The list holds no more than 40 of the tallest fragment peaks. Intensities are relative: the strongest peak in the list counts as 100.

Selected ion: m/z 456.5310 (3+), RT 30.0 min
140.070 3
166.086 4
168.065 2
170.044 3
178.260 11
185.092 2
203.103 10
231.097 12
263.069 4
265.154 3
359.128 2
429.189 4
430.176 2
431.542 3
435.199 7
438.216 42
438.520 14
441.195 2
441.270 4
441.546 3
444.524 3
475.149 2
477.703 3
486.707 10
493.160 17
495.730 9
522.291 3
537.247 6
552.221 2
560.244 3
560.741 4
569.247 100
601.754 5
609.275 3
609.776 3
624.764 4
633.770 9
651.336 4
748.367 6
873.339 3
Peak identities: y1 = 166.086, y2 = 265.154, y4 = 522.291, y5 = 651.336, y7++ = 438.216, y8++ = 495.730, y9++ = 569.247, y10++ = 633.770, b2 = 231.097, b4 = 493.160, b6++ = 359.128, b9++ = 552.221, b10++ = 601.754, y9-CH4SO++ = 537.247, y9-H2O++ = 560.244, y10-H2O++ = 624.764, b4-H2O = 475.149, a2 = 203.103, parent-CH4SO+++ = 435.199, M[Oxidation]D internal = 263.069, y9-H2O++ isotope = 560.741
Possible sequences:
1. TEM[Oxidation]DSHEEKVF [near certain]
Theoretical neutral mass: 1366.5711 Da
Mass error: +0.1 ppm
Intensity explained: 75%
Precursor neutral mass: 1366.571 Da
Residues the ladder does not order: S5-H6, E8-K9

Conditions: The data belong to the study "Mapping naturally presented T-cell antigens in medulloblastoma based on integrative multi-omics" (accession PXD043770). The sample comes from Homo sapiens. Immunopeptidomics atlas of medulloblastoma: HLA class I and class II peptides were immunoprecipitated from tumors of patients and sequenced by LC-MS/MS to find tumor-associated antigens, compared against a benign immunopeptidome database and integrated with transcriptomic and epigenetic data. Each tumor gives HLA class I and, for some, class II eluates, often with repeated injections. Sample conditions: material: brain tumor tissue; clinical group: medulloblastoma; extract: HLA class I immunoprecipitation (W6/32). Measurement was carried out with no protease digestion. Tandem mass spectra were obtained on Orbitrap Fusion Lumos by means of CID fragmentation.